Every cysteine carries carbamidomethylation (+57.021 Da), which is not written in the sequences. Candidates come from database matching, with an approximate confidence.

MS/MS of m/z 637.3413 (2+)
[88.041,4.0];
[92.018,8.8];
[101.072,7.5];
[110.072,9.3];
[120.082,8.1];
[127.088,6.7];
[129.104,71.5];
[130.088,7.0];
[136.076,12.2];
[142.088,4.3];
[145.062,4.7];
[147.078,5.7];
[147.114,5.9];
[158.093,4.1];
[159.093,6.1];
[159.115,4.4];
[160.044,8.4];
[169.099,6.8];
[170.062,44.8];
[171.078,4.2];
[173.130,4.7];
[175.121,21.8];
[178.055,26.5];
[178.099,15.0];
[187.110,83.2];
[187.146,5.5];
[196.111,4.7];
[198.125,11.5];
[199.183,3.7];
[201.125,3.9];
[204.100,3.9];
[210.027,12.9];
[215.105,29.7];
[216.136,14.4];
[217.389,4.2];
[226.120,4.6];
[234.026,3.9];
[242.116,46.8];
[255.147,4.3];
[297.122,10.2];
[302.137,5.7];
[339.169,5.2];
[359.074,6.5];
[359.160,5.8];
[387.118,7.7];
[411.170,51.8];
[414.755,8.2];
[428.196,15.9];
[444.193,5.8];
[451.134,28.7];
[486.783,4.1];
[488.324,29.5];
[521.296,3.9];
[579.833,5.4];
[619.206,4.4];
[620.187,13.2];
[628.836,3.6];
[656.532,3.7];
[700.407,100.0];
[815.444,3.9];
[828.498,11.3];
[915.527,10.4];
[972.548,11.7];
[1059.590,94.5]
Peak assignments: {"175.121": "y1 +R", "488.324": "y4 +LSL", "700.407": "y6 +PD", "828.498": "y7 +K", "414.755": "y7 2+", "915.527": "y8 +S", "972.548": "y9 +G", "486.783": "y9 2+", "1059.590": "y10 +S", "579.833": "y11 2+ +V", "215.105": "b2 +DV", "302.137": "b3 +S", "359.160": "b4 +G", "158.093": "y1-NH3", "521.296": "y10-H2O 2+", "88.041": "a1", "187.110": "a2", "628.836": "precursor-NH3 2+", "145.062": "internal SG", "173.130": "internal LS-CO", "198.125": "internal SK-H2O", "201.125": "internal LS", "216.136": "internal SK"}
What it could be:
#1 DVSGSKPDLSLR (0.99)
Calculated mass: 1272.6674 Da | Precursor error: +0.5 ppm | Bond coverage: 8 of 11 | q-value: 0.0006 | Species: Mus musculus

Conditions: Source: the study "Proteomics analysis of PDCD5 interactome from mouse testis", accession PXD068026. The sample originates from Mus musculus. PDCD5 immunoprecipitation from testis; SDS-PAGE, in-gel reduction, alkylation and trypsin digestion; C18 StageTip cleanup; nano-LC on 25 cm C18 column, 30 min gradient; Q Exactive Plus, HCD, data-dependent acquisition. Experimental condition: material: testis; genotype: wild type; extract: PDCD5 immunoprecipitate. Enzymatic digestion was performed using trypsin. Tandem mass spectra were obtained on Q Exactive Plus. The peak lists were processed by MaxQuant, which moves fragments of known charge to their 1+ m/z.